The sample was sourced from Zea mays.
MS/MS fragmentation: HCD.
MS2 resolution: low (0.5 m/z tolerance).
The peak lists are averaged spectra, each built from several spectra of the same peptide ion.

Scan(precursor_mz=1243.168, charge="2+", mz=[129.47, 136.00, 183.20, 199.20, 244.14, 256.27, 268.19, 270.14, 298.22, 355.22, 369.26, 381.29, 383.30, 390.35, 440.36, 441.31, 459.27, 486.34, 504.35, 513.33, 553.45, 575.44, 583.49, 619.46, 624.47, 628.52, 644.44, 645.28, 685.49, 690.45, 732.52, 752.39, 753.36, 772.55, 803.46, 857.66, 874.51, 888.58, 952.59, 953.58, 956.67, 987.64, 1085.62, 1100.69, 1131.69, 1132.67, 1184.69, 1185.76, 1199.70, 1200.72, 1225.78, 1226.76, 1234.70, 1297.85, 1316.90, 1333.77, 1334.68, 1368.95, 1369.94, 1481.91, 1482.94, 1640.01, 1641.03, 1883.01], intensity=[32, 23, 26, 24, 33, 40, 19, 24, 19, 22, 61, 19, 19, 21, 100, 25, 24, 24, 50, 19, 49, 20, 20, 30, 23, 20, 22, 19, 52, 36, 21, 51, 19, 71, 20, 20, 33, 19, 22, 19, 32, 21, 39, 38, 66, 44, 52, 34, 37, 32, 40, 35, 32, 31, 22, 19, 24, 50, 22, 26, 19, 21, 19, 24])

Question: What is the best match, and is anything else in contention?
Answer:
1) KVDLFENGTIAIVEAISPELGNR (prob. 99%)

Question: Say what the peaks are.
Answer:
m/z 459.27: y4
m/z 685.49: y6
m/z 772.55: y7
m/z 956.67: y9
m/z 1085.62: y10
m/z 1184.69: y11
m/z 1297.85: y12
m/z 1368.95: y13
m/z 1481.91: y14
m/z 1640.01: y16
m/z 1883.01: y18
m/z 732.52: b6
m/z 857.66: b16^2+
m/z 987.64: b9-NH3
m/z 1100.69: b10-NH3
m/z 575.44: a5
m/z 1185.76: y11 isotope
m/z 1369.94: y13 isotope
m/z 1482.94: y14 isotope
m/z 1641.03: y16 isotope